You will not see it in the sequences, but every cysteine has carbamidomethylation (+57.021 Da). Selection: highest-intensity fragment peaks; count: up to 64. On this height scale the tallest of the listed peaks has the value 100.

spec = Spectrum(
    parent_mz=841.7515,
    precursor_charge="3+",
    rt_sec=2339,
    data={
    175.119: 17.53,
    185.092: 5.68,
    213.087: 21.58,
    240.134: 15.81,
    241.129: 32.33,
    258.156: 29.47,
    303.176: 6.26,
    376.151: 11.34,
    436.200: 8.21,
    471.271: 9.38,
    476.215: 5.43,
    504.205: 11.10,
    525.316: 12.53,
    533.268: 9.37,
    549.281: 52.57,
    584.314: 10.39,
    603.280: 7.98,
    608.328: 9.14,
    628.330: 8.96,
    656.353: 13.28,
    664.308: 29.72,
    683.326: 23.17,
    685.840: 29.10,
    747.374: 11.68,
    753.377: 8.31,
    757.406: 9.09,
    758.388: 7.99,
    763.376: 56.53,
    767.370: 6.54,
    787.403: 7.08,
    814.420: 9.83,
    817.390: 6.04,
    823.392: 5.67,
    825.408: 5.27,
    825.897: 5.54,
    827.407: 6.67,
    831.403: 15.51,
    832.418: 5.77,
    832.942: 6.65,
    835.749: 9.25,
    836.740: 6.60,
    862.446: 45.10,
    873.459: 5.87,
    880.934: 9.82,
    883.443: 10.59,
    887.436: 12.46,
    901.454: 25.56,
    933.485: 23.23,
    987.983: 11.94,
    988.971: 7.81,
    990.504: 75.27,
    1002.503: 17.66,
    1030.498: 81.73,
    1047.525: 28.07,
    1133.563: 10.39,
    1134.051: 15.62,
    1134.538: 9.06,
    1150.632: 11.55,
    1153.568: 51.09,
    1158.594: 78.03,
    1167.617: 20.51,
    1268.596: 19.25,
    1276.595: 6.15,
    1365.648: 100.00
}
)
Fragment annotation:
y1 175.12
y3 436.20
y4 549.28
y5 664.31
y6 763.38
y7 862.45
y8 933.49
y9 990.50
y10 1153.57
y11 1268.60
y12 1365.65
y12 2+ 683.33
y13 2+ 747.37
b2 258.16
b5 525.32
b6 656.35
b7 757.41
b8 814.42
b9 901.45
b10 1030.50
b11 1158.59
b12 2+ 628.33
b13 2+ 685.84
b14 2+ 767.37
b16 2+ 831.40
b17 2+ 880.93
b19 2+ 987.98
b2-NH3 241.13
b9-H2O 883.44
a9 873.46
a10 1002.50
precursor-H2O 3+ 835.75
internal PD-CO 185.09
internal PD 213.09
internal PDY 376.15
internal PDYGAV 603.28
Proposed sequence: TRPGIMTGSEKPDYGAVVDICTR
Chance of being right: 99%
Chemical formula: C106H175N31O36S2
Monoisotopic mass: 2522.2257 Da
Precursor mass error: +2.7 ppm
Matched intensity: 78%
Cleavages seen: 18 of 22
From protein: K(+)-insensitive pyrophosphate-energized proton pump (hppA, Q0RBI5)
Organism: Frankia alni

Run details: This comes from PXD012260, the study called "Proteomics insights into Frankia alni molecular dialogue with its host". The sample material stems from Frankia alni ACN14a. Recorded for this sample: strain: ACN14a. Digest: trypsin. Acquisition instrument: Q Exactive.